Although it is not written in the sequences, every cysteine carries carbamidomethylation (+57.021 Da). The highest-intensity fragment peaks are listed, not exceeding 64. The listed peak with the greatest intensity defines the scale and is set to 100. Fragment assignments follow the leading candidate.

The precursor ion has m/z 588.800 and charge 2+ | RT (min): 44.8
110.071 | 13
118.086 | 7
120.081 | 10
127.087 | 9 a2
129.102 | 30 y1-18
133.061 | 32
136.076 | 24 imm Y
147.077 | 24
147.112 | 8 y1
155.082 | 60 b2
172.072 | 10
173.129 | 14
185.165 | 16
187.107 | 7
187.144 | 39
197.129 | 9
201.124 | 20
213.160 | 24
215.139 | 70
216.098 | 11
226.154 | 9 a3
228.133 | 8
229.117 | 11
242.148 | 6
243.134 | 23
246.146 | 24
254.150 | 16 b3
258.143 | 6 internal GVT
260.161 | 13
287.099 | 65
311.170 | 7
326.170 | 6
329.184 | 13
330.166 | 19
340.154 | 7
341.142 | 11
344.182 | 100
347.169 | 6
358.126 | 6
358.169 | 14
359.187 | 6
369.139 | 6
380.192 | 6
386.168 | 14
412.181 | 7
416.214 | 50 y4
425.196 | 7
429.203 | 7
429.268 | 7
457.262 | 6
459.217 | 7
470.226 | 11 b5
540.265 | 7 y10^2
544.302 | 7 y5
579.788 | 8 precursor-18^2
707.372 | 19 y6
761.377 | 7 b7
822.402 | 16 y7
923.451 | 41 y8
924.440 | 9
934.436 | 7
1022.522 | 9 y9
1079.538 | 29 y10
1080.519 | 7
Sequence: PGVTDYKPGDK
Posterior probability: 0.99
Modified residues: none; Calculated mass: 1175.5823 Da; Bond coverage: 8 of 10; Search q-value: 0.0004; Protein: Alcohol dehydrogenase 8a (adh8a, Q6P0S5); Residues: 79-89; Organism: Danio rerio; Termini: one end was not made by the enzyme; Residues whose order the peaks leave open: P8-D10

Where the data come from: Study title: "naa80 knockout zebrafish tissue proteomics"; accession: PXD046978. The sample under study is from Danio rerio. Conditions of this sample: material: gut; genotype: wild type. The protein sample was treated with trypsin for digestion. MS2 spectra: HCD, acquired on Orbitrap Exploris 480.